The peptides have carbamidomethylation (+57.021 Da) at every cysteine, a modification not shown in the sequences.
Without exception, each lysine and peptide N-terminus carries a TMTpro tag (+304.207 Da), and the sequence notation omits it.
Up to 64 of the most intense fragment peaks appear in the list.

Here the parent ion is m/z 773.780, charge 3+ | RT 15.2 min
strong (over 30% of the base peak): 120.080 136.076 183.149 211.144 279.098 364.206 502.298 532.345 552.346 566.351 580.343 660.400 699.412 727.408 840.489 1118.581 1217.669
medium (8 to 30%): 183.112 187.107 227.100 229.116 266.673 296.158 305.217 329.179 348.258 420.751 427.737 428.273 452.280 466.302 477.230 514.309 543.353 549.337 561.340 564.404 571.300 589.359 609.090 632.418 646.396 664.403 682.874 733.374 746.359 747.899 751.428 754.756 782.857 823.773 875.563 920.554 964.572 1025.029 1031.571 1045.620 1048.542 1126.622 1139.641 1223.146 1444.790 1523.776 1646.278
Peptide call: FQFLYDVQVPIVDK (firm)
Modifications: only the fixed ones; Intensity explained: 33%; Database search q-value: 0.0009; Residues the ladder does not order: Y5-D6, Q8-V9, P10-V12, D13-K14
Fragment annotation:
- 120.080: imm. F
- 136.076: imm. Y
- 305.217: intact tag
- 452.280: b1
- 552.346: a2
- 566.351: y2
- 580.343: b2
- 699.412: a3
- 727.408: b3
- 840.489: b4
- 875.563: y5
- 1118.581: b6
- 1217.669: b7
- 1444.790: b9

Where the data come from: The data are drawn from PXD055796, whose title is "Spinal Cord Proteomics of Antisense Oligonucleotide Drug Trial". Taxon: Homo sapiens. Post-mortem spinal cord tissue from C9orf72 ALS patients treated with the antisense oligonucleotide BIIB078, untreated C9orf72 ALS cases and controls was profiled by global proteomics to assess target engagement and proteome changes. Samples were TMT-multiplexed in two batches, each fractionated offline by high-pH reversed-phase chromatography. Conditions of this sample: run type: fraction series; material: spinal cord tissue; extract: high-pH reversed-phase peptide fraction; fraction: 25. Proteins were cut into peptides with trypsin. Instrument = Orbitrap Astral; fragmentation = HCD.